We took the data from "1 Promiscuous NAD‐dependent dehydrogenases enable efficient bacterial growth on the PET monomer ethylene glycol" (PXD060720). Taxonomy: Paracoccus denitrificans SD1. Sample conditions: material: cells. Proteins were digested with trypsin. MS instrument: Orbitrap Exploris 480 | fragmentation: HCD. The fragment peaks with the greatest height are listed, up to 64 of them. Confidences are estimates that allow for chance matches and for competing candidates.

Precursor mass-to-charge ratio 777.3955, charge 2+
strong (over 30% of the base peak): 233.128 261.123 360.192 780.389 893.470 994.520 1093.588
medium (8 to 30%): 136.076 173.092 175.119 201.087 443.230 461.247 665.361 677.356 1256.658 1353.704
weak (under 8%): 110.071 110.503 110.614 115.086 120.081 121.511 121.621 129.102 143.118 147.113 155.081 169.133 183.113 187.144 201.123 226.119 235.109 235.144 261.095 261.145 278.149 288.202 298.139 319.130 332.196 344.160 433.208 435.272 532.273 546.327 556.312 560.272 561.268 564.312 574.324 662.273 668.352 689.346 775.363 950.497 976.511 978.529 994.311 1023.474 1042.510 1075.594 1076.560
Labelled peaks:
- 175.119: y1 +R
- 288.202: y2 +L
- 435.272: y3 +F
- 564.312: y4 +E
- 665.361: y5 +T
- 780.389: y6 +D
- 893.470: y7 +L
- 994.520: y8 +T
- 1093.588: y9 +V
- 1256.658: y10 +Y
- 1353.704: y11 +P
- 677.356: y11^2
- 201.087: b2 +AE
- 298.139: b3 +P
- 560.272: b5 +YV
- 976.511: y8-H2O
- 1076.560: y9-NH3
- 668.352: y11-H2O^2
- 173.092: a2
- 532.273: a5
- 183.113: VT-H2O internal
- 201.123: VT internal
- 233.128: PY-CO internal
- 261.123: PY internal
- 360.192: PYV internal
- 574.324: PYVTL internal
- 689.346: PYVTLD internal
- 120.081: imm. F
- 136.076: imm. Y
Top candidate: AEPYVTLDTEFLR (99%)
Mods: none
Calculated monoisotopic mass: 1552.7773 Da
Backbone bonds with an ion: 11 of 12
Organism: Paracoccus denitrificans
Residues the ladder does not order: A1-E2